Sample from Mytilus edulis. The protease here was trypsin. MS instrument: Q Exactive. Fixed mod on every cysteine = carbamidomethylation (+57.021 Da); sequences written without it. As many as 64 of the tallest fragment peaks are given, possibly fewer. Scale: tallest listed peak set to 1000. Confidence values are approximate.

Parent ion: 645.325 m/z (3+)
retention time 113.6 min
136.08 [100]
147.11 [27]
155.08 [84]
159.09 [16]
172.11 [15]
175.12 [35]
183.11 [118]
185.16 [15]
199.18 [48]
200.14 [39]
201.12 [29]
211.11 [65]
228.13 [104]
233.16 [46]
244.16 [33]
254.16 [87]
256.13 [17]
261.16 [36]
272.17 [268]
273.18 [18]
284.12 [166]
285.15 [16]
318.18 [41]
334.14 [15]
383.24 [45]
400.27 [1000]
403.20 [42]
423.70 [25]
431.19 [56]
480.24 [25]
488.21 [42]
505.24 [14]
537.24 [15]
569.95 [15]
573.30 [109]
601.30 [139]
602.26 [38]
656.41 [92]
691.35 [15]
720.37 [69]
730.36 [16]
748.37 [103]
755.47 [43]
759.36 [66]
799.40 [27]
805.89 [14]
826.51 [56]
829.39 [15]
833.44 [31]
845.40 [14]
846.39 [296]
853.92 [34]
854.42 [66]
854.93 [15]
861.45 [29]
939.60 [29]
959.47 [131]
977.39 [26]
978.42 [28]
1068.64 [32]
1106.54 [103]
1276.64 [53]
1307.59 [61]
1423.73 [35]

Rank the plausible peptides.
INPGEFGLFLSDEDPRK (99%)

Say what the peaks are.
y3	400.27
y7	846.39
int. PGE	284.12
int. PGEFGL	601.30
y8	959.47
int. LS-H2O	183.11
b2	228.13
y9	1106.54
int. PR	254.16
int. PG	155.08
y15^2+ isotope	854.42
y6	759.36
b2-NH3	211.11
int. PGEF	431.19
y11	1276.64
int. LF-CO	233.16
y3-NH3	383.24
int. PGEFG	488.21
int. FGL	318.18
a2	200.14
int. LF	261.16
y15^2+	853.92
int. LS	201.12
y1	147.11
y7^2+	423.70
y8^2+	480.24
int. GEF	334.14
y15-NH3^2+	845.40

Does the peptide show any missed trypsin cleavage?
Yes, 1: after R16.

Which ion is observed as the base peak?
m/z 400.27 is identified as y3, representing the last 3 residues (PRK), charge 1+.

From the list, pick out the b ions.
b2.

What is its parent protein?
TLN (MEDL_3174, A0A8S3Q0V7), residues 46 to 62.